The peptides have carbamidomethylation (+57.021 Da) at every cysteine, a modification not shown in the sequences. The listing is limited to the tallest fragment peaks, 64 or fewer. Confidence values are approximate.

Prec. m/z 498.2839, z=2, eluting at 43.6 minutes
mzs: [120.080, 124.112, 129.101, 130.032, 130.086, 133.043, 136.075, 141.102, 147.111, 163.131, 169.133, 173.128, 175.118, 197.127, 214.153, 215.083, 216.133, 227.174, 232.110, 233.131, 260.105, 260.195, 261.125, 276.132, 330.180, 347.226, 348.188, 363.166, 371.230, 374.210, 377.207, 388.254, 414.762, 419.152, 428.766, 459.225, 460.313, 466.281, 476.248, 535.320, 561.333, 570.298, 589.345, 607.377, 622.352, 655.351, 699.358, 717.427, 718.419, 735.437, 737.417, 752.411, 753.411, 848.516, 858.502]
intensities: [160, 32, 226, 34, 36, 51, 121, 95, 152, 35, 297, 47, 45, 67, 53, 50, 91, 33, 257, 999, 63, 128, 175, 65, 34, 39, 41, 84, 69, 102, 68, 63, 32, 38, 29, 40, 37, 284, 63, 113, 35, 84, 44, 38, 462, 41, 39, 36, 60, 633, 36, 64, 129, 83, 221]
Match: M[Oxidation]IISFQLK (prob. 99%)
Chemical formula: C46H78N10O12S | Calculated mass: 994.5521 Da | Matched intensity: 65% | Species: Caenorhabditis elegans
Peak annotations:
120.080	Imm-F
129.101	y1-H2O
130.086	y1-NH3
147.111	y1
197.127	b2-CH4SO
227.174	internal II
233.131	a2
260.195	y2
261.125	b2
276.132	internal FQ
330.180	internal ISF-H2O
348.188	internal ISF
363.166	internal SFQ
371.230	y3-NH3
374.210	b3
388.254	y3
466.281	precursor-CH4SO^2
476.248	internal ISFQ
535.320	y4
622.352	y5
717.427	y6-H2O
718.419	y6-NH3
735.437	y6
848.516	y7

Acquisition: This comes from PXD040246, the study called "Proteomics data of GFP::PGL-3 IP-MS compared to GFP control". Biological source: Caenorhabditis elegans. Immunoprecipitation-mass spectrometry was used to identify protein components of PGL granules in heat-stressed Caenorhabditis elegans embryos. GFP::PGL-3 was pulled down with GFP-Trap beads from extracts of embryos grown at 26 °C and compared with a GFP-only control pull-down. Recorded for this sample: material: embryos; treatment: heat stress (26 °C); extract: GFP-Trap immunoprecipitation. Enzyme used for proteolysis: trypsin. Acquired on Orbitrap Exploris 480 with HCD.